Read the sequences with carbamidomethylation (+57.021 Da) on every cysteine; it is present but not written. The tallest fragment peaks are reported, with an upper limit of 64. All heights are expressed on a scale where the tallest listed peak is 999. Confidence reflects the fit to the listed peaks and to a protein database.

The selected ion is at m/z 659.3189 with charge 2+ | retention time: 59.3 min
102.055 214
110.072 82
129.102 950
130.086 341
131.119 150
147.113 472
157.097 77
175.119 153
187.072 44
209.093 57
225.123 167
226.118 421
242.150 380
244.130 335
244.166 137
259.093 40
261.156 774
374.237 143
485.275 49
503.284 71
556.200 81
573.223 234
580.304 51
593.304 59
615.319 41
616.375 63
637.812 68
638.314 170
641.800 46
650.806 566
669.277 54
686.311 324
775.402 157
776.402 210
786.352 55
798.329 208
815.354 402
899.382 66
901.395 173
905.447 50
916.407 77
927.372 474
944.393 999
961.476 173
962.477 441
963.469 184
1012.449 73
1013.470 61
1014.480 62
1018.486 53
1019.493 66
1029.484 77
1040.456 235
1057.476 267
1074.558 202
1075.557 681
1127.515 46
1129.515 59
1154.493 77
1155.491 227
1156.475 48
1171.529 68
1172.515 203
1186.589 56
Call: (carb)-DREEIEEINK
ID confidence: 0.80
What each peak is: 147.113: y1, 261.156: y2, 374.237: y3, 503.284: y4, 580.304: y9++, 573.223: b4, 686.311: b5, 815.354: b6, 944.393: b7, 1057.476: b8, 1171.529: b9, 129.102: y1-H2O, 130.086: y1-NH3, 244.130: y2-NH3, 485.275: y4-H2O, 556.200: b4-NH3, 669.277: b5-NH3, 798.329: b6-NH3, 927.372: b7-NH3, 1040.456: b8-NH3, 1154.493: b9-NH3, 916.407: a7, 1029.484: a8, 650.806: p-NH3++, 259.093: int. EE, 102.055: immonium E

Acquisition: Proteins were digested with trypsin. The experiment used Q Exactive as its mass spectrometer.